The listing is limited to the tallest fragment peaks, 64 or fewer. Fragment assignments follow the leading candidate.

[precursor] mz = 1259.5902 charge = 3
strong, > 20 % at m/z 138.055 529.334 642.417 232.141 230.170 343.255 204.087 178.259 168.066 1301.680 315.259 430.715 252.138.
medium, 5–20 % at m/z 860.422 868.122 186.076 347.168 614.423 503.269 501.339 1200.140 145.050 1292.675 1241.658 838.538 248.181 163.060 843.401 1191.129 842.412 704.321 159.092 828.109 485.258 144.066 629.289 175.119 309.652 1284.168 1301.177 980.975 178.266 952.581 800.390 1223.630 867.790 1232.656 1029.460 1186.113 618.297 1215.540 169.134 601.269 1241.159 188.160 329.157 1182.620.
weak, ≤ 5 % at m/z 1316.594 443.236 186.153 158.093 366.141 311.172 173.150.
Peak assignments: -
Candidates, best first: no confident match
Measured neutral mass: 3775.749 Da

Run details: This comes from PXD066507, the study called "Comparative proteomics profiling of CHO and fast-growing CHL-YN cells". The sample derives from Cricetulus griseus. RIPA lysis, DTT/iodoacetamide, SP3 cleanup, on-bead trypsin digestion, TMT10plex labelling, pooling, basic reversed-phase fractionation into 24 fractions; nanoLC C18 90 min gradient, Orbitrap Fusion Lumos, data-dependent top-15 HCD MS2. The sample: tmt channels: CHO-K1-IgG cells, CHL-YN-IgG cells, lung tissue (triplicates); fraction: 24. The peptides result from digestion with trypsin. Acquisition: HCD on Orbitrap Fusion Lumos.